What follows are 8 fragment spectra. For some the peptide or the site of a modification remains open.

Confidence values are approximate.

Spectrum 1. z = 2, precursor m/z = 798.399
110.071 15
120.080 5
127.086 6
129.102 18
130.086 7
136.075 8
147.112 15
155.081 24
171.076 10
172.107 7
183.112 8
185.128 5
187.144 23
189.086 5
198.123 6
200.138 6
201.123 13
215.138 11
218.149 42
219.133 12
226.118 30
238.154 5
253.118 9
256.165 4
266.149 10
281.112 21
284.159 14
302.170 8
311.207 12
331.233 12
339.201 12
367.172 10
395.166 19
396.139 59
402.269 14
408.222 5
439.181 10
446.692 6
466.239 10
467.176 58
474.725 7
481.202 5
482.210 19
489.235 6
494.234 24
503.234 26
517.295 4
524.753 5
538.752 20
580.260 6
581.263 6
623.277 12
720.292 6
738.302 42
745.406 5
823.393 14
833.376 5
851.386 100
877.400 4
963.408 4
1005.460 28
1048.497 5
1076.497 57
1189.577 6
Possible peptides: {"AADHVEDLPGALSTLS": "very high, 99%"}
Peaks accounted for:
110.071 15 immonium H
120.080 5 ?
127.086 6 internal PG-CO
129.102 18 ?
130.086 7 ?
136.075 8 ?
147.112 15 ?
155.081 24 internal PG
171.076 10 internal ST-H2O
172.107 7 ?
183.112 8 ?
185.128 5 internal AL
187.144 23 internal TL-CO
189.086 5 internal ST
198.123 6 ?
200.138 6 ?
201.123 13 y2-H2O
215.138 11 internal TL
218.149 42 ?
219.133 12 y2
226.118 30 internal PGA
238.154 5 ?
253.118 9 ?
256.165 4 ?
266.149 10 ?
281.112 21 ?
284.159 14 ?
302.170 8 y3-H2O
311.207 12 ?
331.233 12 ?
339.201 12 internal LPGA
367.172 10 a4
395.166 19 b4
396.139 59 ?
402.269 14 ?
408.222 5 ?
439.181 10 ?
446.692 6 ?
466.239 10 a5
467.176 58 ?
474.725 7 b9++
481.202 5 internal DHVE
482.210 19 ?
489.235 6 ?
494.234 24 b5
503.234 26 b10++
517.295 4 ?
524.753 5 ?
538.752 20 b11++
580.260 6 ?
581.263 6 ?
623.277 12 b6
720.292 6 b7-H2O
738.302 42 b7
745.406 5 y8
823.393 14 a8
833.376 5 b8-H2O
851.386 100 b8
877.400 4 ?
963.408 4 ?
1005.460 28 b10
1048.497 5 a11
1076.497 57 b11
1189.577 6 b12

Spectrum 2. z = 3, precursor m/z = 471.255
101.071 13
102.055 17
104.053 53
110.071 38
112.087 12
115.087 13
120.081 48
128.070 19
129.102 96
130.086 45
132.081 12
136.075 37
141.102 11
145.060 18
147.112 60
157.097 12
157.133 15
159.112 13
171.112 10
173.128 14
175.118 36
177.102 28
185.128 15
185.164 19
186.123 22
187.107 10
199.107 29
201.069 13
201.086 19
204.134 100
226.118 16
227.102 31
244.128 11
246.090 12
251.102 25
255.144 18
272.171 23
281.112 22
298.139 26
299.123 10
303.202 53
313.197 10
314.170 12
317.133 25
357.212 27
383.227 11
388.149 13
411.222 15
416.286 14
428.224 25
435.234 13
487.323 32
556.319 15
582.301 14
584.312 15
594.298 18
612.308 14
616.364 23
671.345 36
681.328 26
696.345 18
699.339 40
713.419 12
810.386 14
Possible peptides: {"DGVRPSSPEALVGK": "very high, 99%"}
Peaks accounted for:
101.071 13 ?
102.055 17 immonium E
104.053 53 ?
110.071 38 ?
112.087 12 immonium R-NH3
115.087 13 ?
120.081 48 ?
128.070 19 ?
129.102 96 y1-H2O
130.086 45 y1-NH3
132.081 12 ?
136.075 37 ?
141.102 11 ?
145.060 18 a2
147.112 60 y1
157.097 12 ?
157.133 15 ?
159.112 13 ?
171.112 10 ?
173.128 14 ?
175.118 36 ?
177.102 28 ?
185.128 15 ?
185.164 19 ?
186.123 22 y2-H2O
187.107 10 y2-NH3
199.107 29 ?
201.069 13 ?
201.086 19 ?
204.134 100 y2
226.118 16 ?
227.102 31 ?
244.128 11 a3
246.090 12 ?
251.102 25 ?
255.144 18 ?
272.171 23 ?
281.112 22 ?
298.139 26 internal PEA
299.123 10 ?
303.202 53 y3
313.197 10 internal GVR
314.170 12 internal EAL
317.133 25 ?
357.212 27 y7++
383.227 11 ?
388.149 13 ?
411.222 15 internal PEAL
416.286 14 y4
428.224 25 b4
435.234 13 y9-H2O++
487.323 32 y5
556.319 15 ?
582.301 14 ?
584.312 15 a6
594.298 18 b6-H2O
612.308 14 b6
616.364 23 y6
671.345 36 a7
681.328 26 b7-H2O
696.345 18 ?
699.339 40 b7
713.419 12 y7
810.386 14 ?

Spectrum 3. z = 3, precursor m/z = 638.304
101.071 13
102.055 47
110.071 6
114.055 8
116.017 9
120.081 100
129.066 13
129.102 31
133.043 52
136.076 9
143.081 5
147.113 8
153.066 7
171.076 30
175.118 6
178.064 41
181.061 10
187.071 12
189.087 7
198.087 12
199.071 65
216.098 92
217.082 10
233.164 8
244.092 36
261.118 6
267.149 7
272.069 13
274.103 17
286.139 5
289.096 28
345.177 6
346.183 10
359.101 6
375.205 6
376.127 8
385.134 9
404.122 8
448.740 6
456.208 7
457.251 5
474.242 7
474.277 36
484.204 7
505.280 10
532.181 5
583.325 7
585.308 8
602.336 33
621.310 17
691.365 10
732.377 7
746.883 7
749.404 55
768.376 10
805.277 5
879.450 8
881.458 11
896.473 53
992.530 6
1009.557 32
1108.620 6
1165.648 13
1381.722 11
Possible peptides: {"[+57.0215]-GEC[+57.0215]QSEGVLFFQGNRK": "moderate, 70%", "other": "very low, 30%"}
Peaks accounted for:
101.071 13 immonium Q
102.055 47 immonium E
110.071 6 ?
114.055 8 ?
116.017 9 ?
120.081 100 immonium F
129.066 13 ?
129.102 31 y1-H2O
133.043 52 immonium C(cam)
136.076 9 ?
143.081 5 ?
147.113 8 y1
153.066 7 ?
171.076 30 ?
175.118 6 ?
178.064 41 ?
181.061 10 ?
187.071 12 internal EG
189.087 7 internal SE-CO
198.087 12 ?
199.071 65 internal SE-H2O
216.098 92 a2
217.082 10 internal SE
233.164 8 ?
244.092 36 b2
261.118 6 ?
267.149 7 ?
272.069 13 ?
274.103 17 internal SEG
286.139 5 internal EGV
289.096 28 internal C[+57.0215]Q
345.177 6 ?
346.183 10 ?
359.101 6 ?
375.205 6 y6++
376.127 8 a3
385.134 9 ?
404.122 8 b3
448.740 6 y7++
456.208 7 ?
457.251 5 y4-NH3
474.242 7 ?
474.277 36 y4
484.204 7 ?
505.280 10 y8++
532.181 5 b4
583.325 7 y10++
585.308 8 y5-NH3
602.336 33 y5
621.310 17 ?
691.365 10 y12++
732.377 7 y6-NH3
746.883 7 y13-NH3++
749.404 55 y6
768.376 10 ?
805.277 5 b7
879.450 8 y7-NH3
881.458 11 ?
896.473 53 y7
992.530 6 y8-NH3
1009.557 32 y8
1108.620 6 y9
1165.648 13 y10
1381.722 11 y12

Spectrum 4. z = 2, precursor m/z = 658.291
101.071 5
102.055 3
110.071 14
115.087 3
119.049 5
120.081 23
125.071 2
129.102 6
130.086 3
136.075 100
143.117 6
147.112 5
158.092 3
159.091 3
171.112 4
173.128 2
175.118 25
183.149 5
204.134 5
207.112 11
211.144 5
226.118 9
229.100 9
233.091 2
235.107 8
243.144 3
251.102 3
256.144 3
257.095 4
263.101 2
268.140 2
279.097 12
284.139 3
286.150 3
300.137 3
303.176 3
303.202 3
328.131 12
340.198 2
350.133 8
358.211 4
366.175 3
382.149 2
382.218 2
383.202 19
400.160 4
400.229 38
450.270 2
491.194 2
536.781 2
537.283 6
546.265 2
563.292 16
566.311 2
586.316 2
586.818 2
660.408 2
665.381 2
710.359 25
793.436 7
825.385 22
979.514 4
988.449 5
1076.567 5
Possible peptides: {"C[+39.9949]LAYDFYPQR": "moderate, 75%", "other": "very low, 25%"}
Peaks accounted for:
101.071 5 immonium Q
102.055 3 ?
110.071 14 ?
115.087 3 ?
119.049 5 ?
120.081 23 immonium F
125.071 2 ?
129.102 6 ?
130.086 3 ?
136.075 100 immonium Y
143.117 6 ?
147.112 5 ?
158.092 3 y1-NH3
159.091 3 ?
171.112 4 ?
173.128 2 ?
175.118 25 y1
183.149 5 ?
204.134 5 ?
207.112 11 internal AY-CO
211.144 5 ?
226.118 9 internal PQ
229.100 9 a2
233.091 2 ?
235.107 8 internal AY
243.144 3 ?
251.102 3 internal YD-CO
256.144 3 ?
257.095 4 b2
263.101 2 internal DF
268.140 2 ?
279.097 12 internal YD
284.139 3 ?
286.150 3 y2-NH3
300.137 3 a3
303.176 3 y2
303.202 3 ?
328.131 12 b3
340.198 2 ?
350.133 8 internal AYD
358.211 4 ?
366.175 3 ?
382.149 2 ?
382.218 2 y3-H2O
383.202 19 y3-NH3
400.160 4 ?
400.229 38 y3
450.270 2 ?
491.194 2 b4
536.781 2 ?
537.283 6 ?
546.265 2 y4-NH3
563.292 16 y4
566.311 2 ?
586.316 2 ?
586.818 2 ?
660.408 2 ?
665.381 2 ?
710.359 25 y5
793.436 7 ?
825.385 22 y6
979.514 4 ?
988.449 5 y7
1076.567 5 ?

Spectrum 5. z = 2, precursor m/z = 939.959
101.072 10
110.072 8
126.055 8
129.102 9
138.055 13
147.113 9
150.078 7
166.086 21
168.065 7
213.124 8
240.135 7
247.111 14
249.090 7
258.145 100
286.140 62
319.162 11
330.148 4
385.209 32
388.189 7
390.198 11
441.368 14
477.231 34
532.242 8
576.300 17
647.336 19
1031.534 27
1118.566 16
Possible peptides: {"GDIVM[+15.9949]TQSPSSLAVSAGDK": "very high, 99%"}
Peaks accounted for:
101.072 10 immonium Q
110.072 8 ?
126.055 8 ?
129.102 9 y1-H2O
138.055 13 ?
147.113 9 y1
150.078 7 ?
166.086 21 ?
168.065 7 ?
213.124 8 ?
240.135 7 ?
247.111 14 internal VM[+15.9949]
249.090 7 internal M[+15.9949]T
258.145 100 a3
286.140 62 b3
319.162 11 y3
330.148 4 ?
385.209 32 b4
388.189 7 ?
390.198 11 y4
441.368 14 ?
477.231 34 y5
532.242 8 b5
576.300 17 y6
647.336 19 y7
1031.534 27 y11
1118.566 16 y12

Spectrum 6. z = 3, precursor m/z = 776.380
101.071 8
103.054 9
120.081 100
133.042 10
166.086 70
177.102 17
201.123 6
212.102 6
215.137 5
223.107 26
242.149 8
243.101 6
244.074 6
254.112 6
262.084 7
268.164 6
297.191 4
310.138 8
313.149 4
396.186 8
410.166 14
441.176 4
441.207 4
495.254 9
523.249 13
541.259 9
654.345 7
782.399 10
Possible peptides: {"ESGPGILQPSQTLSLTC[+57.0215]TFSGF": "high, 90%"}
Peaks accounted for:
101.071 8 immonium Q
103.054 9 ?
120.081 100 immonium F
133.042 10 immonium C(cam)
166.086 70 y1
177.102 17 ?
201.123 6 internal LS
212.102 6 internal GPG
215.137 5 internal TL
223.107 26 y2
242.149 8 internal LQ
243.101 6 ?
244.074 6 internal TC[+57.0215]-H2O
254.112 6 ?
262.084 7 internal TC[+57.0215]
268.164 6 internal PGI
297.191 4 ?
310.138 8 y3
313.149 4 internal QPS
396.186 8 ?
410.166 14 b5-H2O
441.176 4 ?
441.207 4 internal QPSQ
495.254 9 ?
523.249 13 b6-H2O
541.259 9 b6
654.345 7 b7
782.399 10 b8

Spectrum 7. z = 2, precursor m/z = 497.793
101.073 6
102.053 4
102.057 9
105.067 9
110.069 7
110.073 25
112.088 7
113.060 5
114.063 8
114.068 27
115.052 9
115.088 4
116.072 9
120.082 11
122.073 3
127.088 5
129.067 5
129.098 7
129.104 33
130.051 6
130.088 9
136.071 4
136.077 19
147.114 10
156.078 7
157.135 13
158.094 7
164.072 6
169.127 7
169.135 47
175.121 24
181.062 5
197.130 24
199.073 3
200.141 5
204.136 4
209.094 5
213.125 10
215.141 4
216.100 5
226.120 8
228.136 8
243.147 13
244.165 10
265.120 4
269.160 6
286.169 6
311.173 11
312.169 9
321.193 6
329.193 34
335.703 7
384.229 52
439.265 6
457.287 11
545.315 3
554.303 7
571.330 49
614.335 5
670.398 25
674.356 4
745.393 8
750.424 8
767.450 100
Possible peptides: unassigned

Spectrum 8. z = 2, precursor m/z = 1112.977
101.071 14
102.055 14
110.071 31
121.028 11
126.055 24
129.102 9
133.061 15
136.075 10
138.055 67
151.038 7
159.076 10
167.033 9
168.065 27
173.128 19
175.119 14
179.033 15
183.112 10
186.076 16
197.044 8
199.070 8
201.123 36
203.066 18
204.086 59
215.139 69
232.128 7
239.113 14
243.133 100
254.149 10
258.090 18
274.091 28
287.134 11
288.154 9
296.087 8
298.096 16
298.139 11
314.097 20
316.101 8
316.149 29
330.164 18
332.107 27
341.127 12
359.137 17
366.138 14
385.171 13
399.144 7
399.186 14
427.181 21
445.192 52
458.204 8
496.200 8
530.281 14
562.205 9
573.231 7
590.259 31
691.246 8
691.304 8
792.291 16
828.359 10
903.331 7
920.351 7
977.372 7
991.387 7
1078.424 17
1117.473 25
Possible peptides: {"LESDISAQTEYC[+57.0215]HTPC[+57.0215]TVN": "high, 90%"}
Peaks accounted for:
101.071 14 immonium Q
102.055 14 immonium E
110.071 31 immonium H
121.028 11 ?
126.055 24 ?
129.102 9 ?
133.061 15 y1
136.075 10 immonium Y
138.055 67 ?
151.038 7 ?
159.076 10 ?
167.033 9 ?
168.065 27 ?
173.128 19 ?
175.119 14 ?
179.033 15 ?
183.112 10 ?
186.076 16 ?
197.044 8 ?
199.070 8 ?
201.123 36 ?
203.066 18 ?
204.086 59 ?
215.139 69 a2
232.128 7 y2
239.113 14 ?
243.133 100 b2
254.149 10 ?
258.090 18 ?
274.091 28 ?
287.134 11 internal SAQ
288.154 9 ?
296.087 8 ?
298.096 16 ?
298.139 11 ?
314.097 20 internal ESD-H2O
316.101 8 ?
316.149 29 y3-NH3
330.164 18 b3
332.107 27 internal ESD
341.127 12 internal TPC[+57.0215]-H2O
359.137 17 internal TPC[+57.0215]
366.138 14 ?
385.171 13 ?
399.144 7 internal C[+57.0215]HT
399.186 14 ?
427.181 21 b4-H2O
445.192 52 b4
458.204 8 internal PC[+57.0215]TV
496.200 8 ?
530.281 14 ?
562.205 9 internal YC[+57.0215]HT
573.231 7 y5-NH3
590.259 31 y5
691.246 8 ?
691.304 8 y6
792.291 16 ?
828.359 10 y7
903.331 7 ?
920.351 7 ?
977.372 7 ?
991.387 7 ?
1078.424 17 ?
1117.473 25 ?

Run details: The sample is from Rattus norvegicus. Scent marks, urine or clitoral gland extracts diluted in 25 mM ammonium bicarbonate, in-solution trypsin digestion; nanoLC C18 (50 cm) 3-40% acetonitrile gradient, Q Exactive or Q Exactive HF, DDA top-10 HCD, label-free quantification. The digestion used trypsin.